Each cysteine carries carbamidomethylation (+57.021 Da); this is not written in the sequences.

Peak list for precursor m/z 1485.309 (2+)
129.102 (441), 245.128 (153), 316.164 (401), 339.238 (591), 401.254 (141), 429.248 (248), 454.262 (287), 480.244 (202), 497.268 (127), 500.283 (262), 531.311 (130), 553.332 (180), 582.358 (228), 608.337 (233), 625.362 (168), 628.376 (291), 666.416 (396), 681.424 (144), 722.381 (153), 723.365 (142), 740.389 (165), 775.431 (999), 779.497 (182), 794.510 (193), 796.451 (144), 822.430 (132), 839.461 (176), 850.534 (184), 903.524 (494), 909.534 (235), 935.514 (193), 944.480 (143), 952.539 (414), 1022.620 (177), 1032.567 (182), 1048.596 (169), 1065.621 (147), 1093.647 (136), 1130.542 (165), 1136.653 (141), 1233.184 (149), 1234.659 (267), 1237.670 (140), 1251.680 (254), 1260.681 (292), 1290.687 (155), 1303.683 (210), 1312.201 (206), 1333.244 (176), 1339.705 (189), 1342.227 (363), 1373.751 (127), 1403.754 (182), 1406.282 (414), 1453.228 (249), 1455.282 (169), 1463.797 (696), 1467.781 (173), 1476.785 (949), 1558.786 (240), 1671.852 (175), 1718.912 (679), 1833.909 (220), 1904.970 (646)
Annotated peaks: 245.128 int(PF) | 316.164 int(PFA) | 339.238 int(KPL) | 429.248 int(PFAI) | 454.262 int(PLKD) | 480.244 b4-NH3 | 497.268 b4 | 500.283 int(PFAIA) | 531.311 y5 | 553.332 int(PLKDV) | 608.337 b5-NH3 | 625.362 b5 | 628.376 int(PFAIAK) | 666.416 int(PLKDVI) | 722.381 b6-H2O | 723.365 b6-NH3 | 740.389 b6 | 775.431 y7 | 822.430 b7-NH3 | 839.461 b7 | 903.524 y8 | 935.514 b8-NH3 | 944.480 y17-NH3^2 | 952.539 b8 | 1032.567 y9 | 1048.596 b9-NH3 | 1065.621 b9 | 1136.653 b10 | 1234.659 b11-NH3 | 1251.680 b11 | 1260.681 y11 | 1303.683 b23-NH3^2 | 1312.201 b23^2 | 1333.244 y24-H2O^2 | 1342.227 y24^2 | 1373.751 y12 | 1406.282 y25^2 | 1476.785 p-NH3^2 | 1718.912 y15 | 1833.909 y16 | 1904.970 y17
Proposed sequence: (carb)-DKPLKDVIIADCGKIEVEKPFAIAKE
Conf.: very strong, 98%
Modifications: carbamylation on the N-terminus; Monoisotopic mass: 2968.5943 Da; Share of listed intensity explained: 71%; Cleavages seen: 17 of 25; From protein: Peptidyl-prolyl cis-trans isomerase B (PPIB, P23284); Precursor neutral mass: 2968.603 Da; Residues whose order the peaks leave open: P3-L4, C12-K14, E16-V17, P20-F21, A22-I23, A24-E26

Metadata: This one is from Homo sapiens. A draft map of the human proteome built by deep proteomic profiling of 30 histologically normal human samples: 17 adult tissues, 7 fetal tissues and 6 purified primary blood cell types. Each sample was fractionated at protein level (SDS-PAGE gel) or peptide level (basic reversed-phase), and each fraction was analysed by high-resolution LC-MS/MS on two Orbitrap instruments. The method of fragmentation was HCD.